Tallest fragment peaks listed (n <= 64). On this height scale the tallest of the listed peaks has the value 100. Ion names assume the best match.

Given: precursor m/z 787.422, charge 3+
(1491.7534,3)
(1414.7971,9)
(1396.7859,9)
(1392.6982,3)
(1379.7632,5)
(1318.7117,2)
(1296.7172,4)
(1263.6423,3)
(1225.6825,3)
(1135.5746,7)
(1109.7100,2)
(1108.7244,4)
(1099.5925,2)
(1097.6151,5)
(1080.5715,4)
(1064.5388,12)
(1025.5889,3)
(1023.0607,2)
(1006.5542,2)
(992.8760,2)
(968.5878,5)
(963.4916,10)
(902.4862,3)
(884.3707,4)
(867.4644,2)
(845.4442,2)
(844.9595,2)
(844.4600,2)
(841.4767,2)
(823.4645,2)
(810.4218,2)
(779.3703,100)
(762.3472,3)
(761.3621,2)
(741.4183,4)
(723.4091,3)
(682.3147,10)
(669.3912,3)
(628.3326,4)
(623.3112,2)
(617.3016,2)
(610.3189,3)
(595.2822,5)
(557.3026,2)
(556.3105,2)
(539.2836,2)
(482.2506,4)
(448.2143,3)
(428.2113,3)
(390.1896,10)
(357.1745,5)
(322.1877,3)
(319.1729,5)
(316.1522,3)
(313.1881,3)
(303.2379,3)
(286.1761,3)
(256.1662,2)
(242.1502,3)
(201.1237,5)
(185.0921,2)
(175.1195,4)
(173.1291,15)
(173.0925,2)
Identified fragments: 173.0925 -> internal AT, 173.1291 -> a2, 175.1195 -> y1, 185.0921 -> internal PS, 201.1237 -> b2, 242.1502 -> internal GK(prop), 256.1662 -> internal K(prop)A, 286.1761 -> internal TK(prop), 313.1881 -> internal GK(prop)A, 316.1522 -> b3, 319.1729 -> y3, 390.1896 -> y7^2, 448.2143 -> y4, 482.2506 -> y8^2, 539.2836 -> b5-H2O, 557.3026 -> b5, 595.2822 -> y5, 610.3189 -> b6-H2O, 623.3112 -> y11-H2O^2, 628.3326 -> b6, 682.3147 -> y6, 723.4091 -> b7-H2O, 741.4183 -> b7, 761.3621 -> y7-H2O, 762.3472 -> y7-NH3, 779.3703 -> y7, 810.4218 -> y14^2, 902.4862 -> y16^2, 963.4916 -> y8, 968.5878 -> b9, 1023.0607 -> y18^2, 1064.5388 -> y9, 1080.5715 -> y19^2, 1097.6151 -> b10, 1135.5746 -> y10, 1225.6825 -> b11, 1263.6423 -> y11, 1296.7172 -> b12, 1379.7632 -> b13-H2O, 1392.6982 -> y12, 1491.7534 -> y13
Best candidate: SLDGK(prop)AIKVEQATK(prop)PSFESGR (prob. 0.90)
Modified residues: propionylation on K5 and propionylation on K14 | Elemental formula: C103H170N28O35 | Calculated monoisotopic mass: 2359.2383 Da | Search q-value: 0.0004 | Measured neutral mass: 2359.244 Da

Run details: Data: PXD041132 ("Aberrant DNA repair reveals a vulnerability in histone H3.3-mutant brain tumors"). In terms of species, the sample is from Homo sapiens. Sample conditions: strain: U2OS; material: cells (histone gel bands from total extract). The protein sample was treated with trypsin for digestion. Fragmentation was carried out by HCD, with Q Exactive HF as the instrument.